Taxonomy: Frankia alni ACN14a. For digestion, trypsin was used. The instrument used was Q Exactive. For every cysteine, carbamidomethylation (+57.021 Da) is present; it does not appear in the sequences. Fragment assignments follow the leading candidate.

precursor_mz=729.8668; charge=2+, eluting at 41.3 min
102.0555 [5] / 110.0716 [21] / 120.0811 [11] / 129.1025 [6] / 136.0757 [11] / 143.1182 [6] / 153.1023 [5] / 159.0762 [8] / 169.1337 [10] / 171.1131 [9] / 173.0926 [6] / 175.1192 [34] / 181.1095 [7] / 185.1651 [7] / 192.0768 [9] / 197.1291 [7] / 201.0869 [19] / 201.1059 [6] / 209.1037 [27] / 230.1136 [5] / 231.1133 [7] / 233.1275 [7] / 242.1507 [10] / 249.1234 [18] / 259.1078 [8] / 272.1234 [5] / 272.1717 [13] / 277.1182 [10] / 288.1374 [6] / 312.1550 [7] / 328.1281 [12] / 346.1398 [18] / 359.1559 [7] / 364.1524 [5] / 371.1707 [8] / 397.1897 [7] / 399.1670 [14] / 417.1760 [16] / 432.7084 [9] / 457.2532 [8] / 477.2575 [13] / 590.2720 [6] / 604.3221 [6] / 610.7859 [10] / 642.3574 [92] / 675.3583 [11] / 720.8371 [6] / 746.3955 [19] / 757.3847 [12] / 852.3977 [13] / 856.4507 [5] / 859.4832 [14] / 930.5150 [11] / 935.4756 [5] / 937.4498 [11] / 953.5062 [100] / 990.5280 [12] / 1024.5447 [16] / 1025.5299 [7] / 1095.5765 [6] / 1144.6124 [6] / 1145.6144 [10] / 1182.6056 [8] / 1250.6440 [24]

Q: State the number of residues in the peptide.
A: 14 amino acid residues.

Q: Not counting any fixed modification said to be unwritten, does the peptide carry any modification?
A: No, none.

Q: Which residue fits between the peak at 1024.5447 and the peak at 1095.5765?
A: Observed difference: 71.0318. Matching residue: alanine (A). Residue mass: 71.0371.

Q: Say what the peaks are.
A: 175.1192 -> y1, 642.3574 -> y6, 757.3847 -> y7, 856.4507 -> y8, 953.5062 -> y9, 477.2575 -> y9²⁺, 1024.5447 -> y10, 1095.5765 -> y11, 1182.6056 -> y12, 277.1182 -> b2, 364.1524 -> b3, 259.1078 -> b2-H2O, 346.1398 -> b3-H2O, 417.1760 -> b4-H2O, 102.0555 -> a1, 249.1234 -> a2, 143.1182 -> int AV-CO, 159.0762 -> int SA, 169.1337 -> int PV-CO, 171.1131 -> int AV, 197.1291 -> int PV, 230.1136 -> int SAA, 242.1507 -> int AAV, 312.1550 -> int PVD, 120.0811 -> imm(F)

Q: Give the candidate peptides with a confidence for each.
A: EFSAAPVDPAAVER
Assignment confidence: 0.99
Lower-ranked matches: none close

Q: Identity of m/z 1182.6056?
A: The ion at m/z 1182.6056 is y12, corresponding to the last 12 residues (SAAPVDPAAVER), charge 1+.

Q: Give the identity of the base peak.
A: What appears at m/z 953.5062 is y9, namely the last 9 residues (PVDPAAVER), charge 1+.